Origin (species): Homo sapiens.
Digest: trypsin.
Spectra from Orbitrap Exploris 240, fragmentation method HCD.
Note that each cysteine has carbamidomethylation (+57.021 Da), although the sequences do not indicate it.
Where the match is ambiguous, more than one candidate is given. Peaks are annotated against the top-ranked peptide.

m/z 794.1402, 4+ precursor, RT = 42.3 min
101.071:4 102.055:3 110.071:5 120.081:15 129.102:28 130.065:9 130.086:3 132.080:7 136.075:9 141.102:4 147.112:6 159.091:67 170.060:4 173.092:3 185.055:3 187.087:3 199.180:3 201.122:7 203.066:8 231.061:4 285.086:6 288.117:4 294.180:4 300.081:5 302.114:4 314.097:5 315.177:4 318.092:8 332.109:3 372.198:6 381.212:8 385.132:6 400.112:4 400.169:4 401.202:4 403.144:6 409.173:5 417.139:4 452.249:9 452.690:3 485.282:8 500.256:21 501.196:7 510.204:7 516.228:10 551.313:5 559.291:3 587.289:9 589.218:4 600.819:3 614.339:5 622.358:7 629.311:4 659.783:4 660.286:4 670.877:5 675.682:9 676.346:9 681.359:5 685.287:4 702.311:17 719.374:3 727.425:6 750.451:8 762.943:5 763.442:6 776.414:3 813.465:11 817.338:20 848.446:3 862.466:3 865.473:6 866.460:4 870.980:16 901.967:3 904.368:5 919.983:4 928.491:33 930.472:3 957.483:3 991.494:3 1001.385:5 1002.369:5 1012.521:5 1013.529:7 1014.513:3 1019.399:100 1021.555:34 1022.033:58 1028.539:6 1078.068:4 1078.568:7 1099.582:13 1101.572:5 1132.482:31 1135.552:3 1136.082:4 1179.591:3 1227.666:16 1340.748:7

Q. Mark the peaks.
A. Q immonium = 101.071 | F immonium = 120.081 | y1-H2O = 129.102 | y1-NH3 = 130.086 | Y immonium = 136.075 | y1 = 147.112 | W immonium = 159.091 | int TA = 173.092 | int SD-H2O = 185.055 | int SD = 203.066 | int DD = 231.061 | int DTA = 288.117 | y2 = 294.180 | int SDD-H2O = 300.081 | int WD = 302.114 | int DDT-H2O = 314.097 | b3 = 315.177 | int SDD = 318.092 | int DDT = 332.109 | b4 = 372.198 | y3 = 381.212 | b8-H2O 2+ = 400.169 | int DTAL = 401.202 | int DDTA = 403.144 | b8 2+ = 409.173 | int WDD = 417.139 | y4 = 452.249 | b9 2+ = 452.690 | y13 3+ = 485.282 | b5 = 500.256 | b10-H2O 2+ = 501.196 | b10 2+ = 510.204 | y5 = 551.313 | a6 = 559.291 | b6 = 587.289 | y11 2+ = 614.339 | y6 = 622.358 | b12 2+ = 659.783 | b12 2+ isotope = 660.286 | y12 2+ = 670.877 | y18 3+ = 681.359 | b7-NH3 = 685.287 | b7 = 702.311 | y13 2+ = 727.425 | y7 = 750.451 | y14 2+ = 762.943 | y14 2+ isotope = 763.442 | y15 2+ = 813.465 | b8 = 817.338 | y8-NH3 = 848.446 | y16-NH3 2+ = 862.466 | y8 = 865.473 | y16 2+ = 870.980 | b9 = 904.368 | y17-NH3 2+ = 919.983 | y17 2+ = 928.491 | b10-H2O = 1001.385 | b10-NH3 = 1002.369 | y18-H2O 2+ = 1012.521 | b10 = 1019.399 | y9 = 1028.539 | y19 2+ = 1078.068 | y19 2+ isotope = 1078.568 | y10 = 1099.582 | b11 = 1132.482 | y11 = 1227.666 | y12 = 1340.748

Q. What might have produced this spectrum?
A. RGTGQSDDSDIWDDTALIKAYDKAVASFK
Estimated probability: 99%

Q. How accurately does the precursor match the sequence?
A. Calc. m/z 794.1401, error +0.1 ppm.

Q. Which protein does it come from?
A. Survival motor neuron protein (SMN1, Q16637), residues 23 to 51.

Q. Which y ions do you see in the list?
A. y1, y2, y3, y4, y5, y6, y7, y8, y9, y10, y11, y12, y13, y14, y15, y16, y17, y18 and y19.